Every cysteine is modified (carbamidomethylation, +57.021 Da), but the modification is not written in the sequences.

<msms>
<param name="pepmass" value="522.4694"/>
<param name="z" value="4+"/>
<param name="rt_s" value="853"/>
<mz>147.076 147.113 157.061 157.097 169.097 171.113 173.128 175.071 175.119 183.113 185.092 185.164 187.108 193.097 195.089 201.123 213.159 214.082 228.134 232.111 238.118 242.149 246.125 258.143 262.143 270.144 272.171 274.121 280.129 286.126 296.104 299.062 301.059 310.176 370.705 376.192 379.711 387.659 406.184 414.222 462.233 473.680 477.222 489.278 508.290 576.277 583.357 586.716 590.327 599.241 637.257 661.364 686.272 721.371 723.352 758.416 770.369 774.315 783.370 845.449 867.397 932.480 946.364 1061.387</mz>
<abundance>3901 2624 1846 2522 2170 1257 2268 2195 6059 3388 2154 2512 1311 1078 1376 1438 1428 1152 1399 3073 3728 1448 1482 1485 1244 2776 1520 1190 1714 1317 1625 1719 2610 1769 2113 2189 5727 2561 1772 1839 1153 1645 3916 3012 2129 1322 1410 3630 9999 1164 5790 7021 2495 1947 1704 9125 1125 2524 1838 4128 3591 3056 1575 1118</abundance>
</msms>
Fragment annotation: 175.119 (y1), 406.184 (y3), 477.222 (y4), 637.257 (y5), 774.315 (y6), 387.659 (y6++), 946.364 (y8), 473.680 (y8++), 1061.387 (y9), 185.092 (b2), 686.272 (b6), 586.716 (y10-NH3++), 157.097 (a2), 599.241 (int. PGHFC)
Leading candidate: SPGHFCIVQDGDHCAACR
Est. probability: 99%
Could also be: none found
Intensity explained: 24%; Source protein: Tumor necrosis factor receptor superfamily member 14 (TNFRSF14, Q92956); Residues: 122-139; Taxon: Homo sapiens; Observed mass: 2085.848 Da

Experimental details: The sample analysed here came from Homo sapiens. Digestion enzyme: trypsin. Acquisition: HCD on Q Exactive.